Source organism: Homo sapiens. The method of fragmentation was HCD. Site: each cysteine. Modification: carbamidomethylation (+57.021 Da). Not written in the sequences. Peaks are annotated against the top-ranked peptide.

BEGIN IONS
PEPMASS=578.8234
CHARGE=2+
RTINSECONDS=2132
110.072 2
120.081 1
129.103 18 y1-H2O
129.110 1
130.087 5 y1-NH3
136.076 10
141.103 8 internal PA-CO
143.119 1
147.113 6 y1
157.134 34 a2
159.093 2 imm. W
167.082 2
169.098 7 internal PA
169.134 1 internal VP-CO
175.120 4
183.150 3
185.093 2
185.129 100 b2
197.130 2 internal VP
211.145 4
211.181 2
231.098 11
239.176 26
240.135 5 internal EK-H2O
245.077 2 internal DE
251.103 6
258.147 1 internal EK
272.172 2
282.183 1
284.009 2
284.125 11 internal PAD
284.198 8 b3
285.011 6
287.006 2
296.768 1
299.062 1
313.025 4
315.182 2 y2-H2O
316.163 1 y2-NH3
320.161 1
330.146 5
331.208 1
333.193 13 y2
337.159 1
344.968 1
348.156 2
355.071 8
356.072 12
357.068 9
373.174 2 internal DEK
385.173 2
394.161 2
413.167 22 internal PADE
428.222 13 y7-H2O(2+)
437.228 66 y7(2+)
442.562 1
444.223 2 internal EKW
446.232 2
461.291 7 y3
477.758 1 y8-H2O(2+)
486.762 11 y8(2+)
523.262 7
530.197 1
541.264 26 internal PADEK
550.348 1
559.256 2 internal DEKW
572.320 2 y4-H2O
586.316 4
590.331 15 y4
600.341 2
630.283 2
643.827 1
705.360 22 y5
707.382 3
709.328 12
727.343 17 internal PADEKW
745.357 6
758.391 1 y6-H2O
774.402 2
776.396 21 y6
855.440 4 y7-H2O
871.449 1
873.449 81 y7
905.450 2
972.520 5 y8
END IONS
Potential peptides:
  LAVPADEKWK (confidence 0.99)
Modifications: none; Molecular formula: C54H85N13O15; Precursor mass error: +3.0 ppm; Bond coverage: 8 of 9; Species: Homo sapiens; Observed mass: 1155.632 Da